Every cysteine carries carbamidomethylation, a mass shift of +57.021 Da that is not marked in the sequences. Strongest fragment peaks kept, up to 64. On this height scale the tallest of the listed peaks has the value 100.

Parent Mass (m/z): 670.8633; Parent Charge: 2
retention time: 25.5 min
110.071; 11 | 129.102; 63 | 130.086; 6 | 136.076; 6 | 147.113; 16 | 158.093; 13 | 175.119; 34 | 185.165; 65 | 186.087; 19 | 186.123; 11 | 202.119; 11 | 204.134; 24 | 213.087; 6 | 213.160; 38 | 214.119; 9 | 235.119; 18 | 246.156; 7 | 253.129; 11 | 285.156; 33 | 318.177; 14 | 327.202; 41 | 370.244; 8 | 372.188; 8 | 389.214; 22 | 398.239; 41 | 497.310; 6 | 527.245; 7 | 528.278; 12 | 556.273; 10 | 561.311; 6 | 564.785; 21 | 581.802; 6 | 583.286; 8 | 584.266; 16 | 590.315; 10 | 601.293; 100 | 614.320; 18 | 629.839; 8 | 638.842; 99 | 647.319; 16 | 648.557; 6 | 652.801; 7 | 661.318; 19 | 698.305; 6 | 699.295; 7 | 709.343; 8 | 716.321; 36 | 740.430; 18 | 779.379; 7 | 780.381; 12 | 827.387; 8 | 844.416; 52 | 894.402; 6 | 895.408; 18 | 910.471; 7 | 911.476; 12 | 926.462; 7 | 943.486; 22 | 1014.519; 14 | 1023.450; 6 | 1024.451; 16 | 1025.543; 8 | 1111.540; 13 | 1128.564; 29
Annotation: 129.102: y1-H2O, 130.086: y1-NH3, 147.113: y1, 158.093: internal NA-CO, 185.165: a2, 186.087: internal NA, 186.123: y2-H2O, 204.134: y2, 213.087: internal DP, 213.160: b2, 214.119: internal VN, 285.156: internal VNA, 318.177: y3, 327.202: b3, 370.244: a4, 372.188: y4-NH3, 389.214: y4, 398.239: b4, 497.310: b5, 556.273: y11-NH3²⁺, 564.785: y11²⁺, 583.286: y6-H2O, 584.266: y6-NH3, 601.293: y6, 614.320: y12²⁺, 698.305: y7-H2O, 699.295: y7-NH3, 716.321: y7, 740.430: b7, 827.387: y8-NH3, 844.416: y8, 926.462: y9-NH3, 943.486: y9, 1014.519: y10, 1111.540: y11-NH3, 1128.564: y11
Peptide: IVNAVKDPDANGK 99%
Theoretical neutral mass: 1339.7096 Da
Precursor error: +1.8 ppm
Intensity explained: 68%
Protein's organism: Homo sapiens
Precursor neutral mass: 1339.712 Da

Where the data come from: Biological source: Homo sapiens. Sample conditions: clinical group: histologically normal; time: adult; material: frontal cortex; extract: basic reversed-phase peptide fractionation; method: basic reversed-phase fractionation, LTQ Orbitrap Elite; fraction: 12. Precursors were fragmented using HCD.